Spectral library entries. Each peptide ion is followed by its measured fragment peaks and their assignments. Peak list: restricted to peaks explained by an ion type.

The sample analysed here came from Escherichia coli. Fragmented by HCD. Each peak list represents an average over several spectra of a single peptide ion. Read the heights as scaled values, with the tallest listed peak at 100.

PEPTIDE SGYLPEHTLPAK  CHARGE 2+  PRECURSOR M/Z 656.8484
110.072 9 imm H
129.103 16 y1-H2O
130.087 6 y1-NH3
136.077 100 imm Y
147.114 12 y1
218.151 4 y2
308.126 70 b3
315.206 21 y3
393.215 4 a4
421.211 4 b4
428.290 4 y4
446.751 23 y8 2+
465.213 5 internal PEHT
503.294 8 y9 2+
529.339 4 y5
666.399 8 y6
795.441 4 y7
874.482 4 y8-H2O
892.494 62 y8
998.497 5 b9
1005.579 6 y9
Certainty: 0.99

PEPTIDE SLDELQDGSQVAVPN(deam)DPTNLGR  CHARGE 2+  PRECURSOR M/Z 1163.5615
175.119 2 y1
232.140 5 y2
245.076 4 internal DE
316.150 3 b3
345.224 3 y3
427.182 3 b4-H2O
445.193 6 b4
530.283 2 a5
540.266 3 b5-H2O
558.275 5 b5
657.369 49 y6
686.333 4 b6
772.395 19 y7
801.363 3 b7
858.385 2 b8
887.423 6 y8
927.406 2 b9-H2O
945.419 3 b9
966.464 5 y9-H2O
984.478 100 y9
1055.464 3 b10-H2O
1073.474 3 b10
1083.547 10 y10
1154.580 19 y11
1172.543 5 b11
1225.569 3 b12-H2O
1243.581 4 b12
1253.653 7 y12
1324.639 2 b13-H2O
1325.634 2 b13-NH3
1342.649 4 b13
1381.712 3 y13
1468.743 2 y14
1525.764 5 y15
1640.794 6 y16
1768.850 3 y17
Certainty: 0.99